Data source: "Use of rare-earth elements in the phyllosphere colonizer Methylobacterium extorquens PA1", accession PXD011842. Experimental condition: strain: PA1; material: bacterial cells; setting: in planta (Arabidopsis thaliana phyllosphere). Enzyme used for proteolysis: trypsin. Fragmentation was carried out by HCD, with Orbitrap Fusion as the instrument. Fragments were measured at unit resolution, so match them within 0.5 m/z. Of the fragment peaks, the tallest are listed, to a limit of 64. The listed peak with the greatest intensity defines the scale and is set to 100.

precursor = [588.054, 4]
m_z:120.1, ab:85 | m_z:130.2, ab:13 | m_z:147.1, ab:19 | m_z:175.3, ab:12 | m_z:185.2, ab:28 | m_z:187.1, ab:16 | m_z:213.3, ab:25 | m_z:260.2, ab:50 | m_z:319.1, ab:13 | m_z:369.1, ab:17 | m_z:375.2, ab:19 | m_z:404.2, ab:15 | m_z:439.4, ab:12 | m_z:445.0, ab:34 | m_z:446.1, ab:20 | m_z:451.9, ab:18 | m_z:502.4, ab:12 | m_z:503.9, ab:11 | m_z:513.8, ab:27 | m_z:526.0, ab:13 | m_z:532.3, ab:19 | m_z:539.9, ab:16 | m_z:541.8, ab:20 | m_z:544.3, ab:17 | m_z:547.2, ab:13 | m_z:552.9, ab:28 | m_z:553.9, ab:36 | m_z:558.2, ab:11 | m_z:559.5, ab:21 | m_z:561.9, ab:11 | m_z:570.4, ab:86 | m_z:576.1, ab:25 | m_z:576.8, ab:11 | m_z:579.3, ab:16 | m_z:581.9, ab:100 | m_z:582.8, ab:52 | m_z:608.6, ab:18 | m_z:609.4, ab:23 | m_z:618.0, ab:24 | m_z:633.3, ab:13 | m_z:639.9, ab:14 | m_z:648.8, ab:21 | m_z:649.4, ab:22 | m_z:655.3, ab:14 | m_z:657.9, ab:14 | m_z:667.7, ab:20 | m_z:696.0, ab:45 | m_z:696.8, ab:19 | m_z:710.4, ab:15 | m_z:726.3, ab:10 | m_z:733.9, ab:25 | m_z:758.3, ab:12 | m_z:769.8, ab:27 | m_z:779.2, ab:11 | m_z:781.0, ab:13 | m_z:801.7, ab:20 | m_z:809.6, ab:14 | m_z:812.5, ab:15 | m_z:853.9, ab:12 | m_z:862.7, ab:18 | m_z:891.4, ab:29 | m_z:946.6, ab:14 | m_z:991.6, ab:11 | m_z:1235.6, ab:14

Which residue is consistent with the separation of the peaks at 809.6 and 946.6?
Gap 137.0: histidine (H), residue mass 137.1.

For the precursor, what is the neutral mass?
2348.187 Da, where the mass equals 4 times (m/z − 1.00728).

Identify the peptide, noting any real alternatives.
VIVGISGGEFGVQC(cam)HVTAYDLK
Certainty: 99%

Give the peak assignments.
* 147.1 = y1
* 260.2 = y2
* 375.2 = y3
* 609.4 = y5
* 710.4 = y6
* 809.6 = y7
* 946.6 = y8
* 553.9 = y9^2
* 667.7 = y11^2
* 696.0 = y12^2
* 769.8 = y13^2
* 213.3 = b2
* 812.5 = b9
* 185.2 = a2 or b4^2
* 120.1 = imm F

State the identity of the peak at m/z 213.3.
The ion observed at m/z 213.3 is b2. It represents the first 2 residues (VI), charge 1+.

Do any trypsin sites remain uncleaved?
None.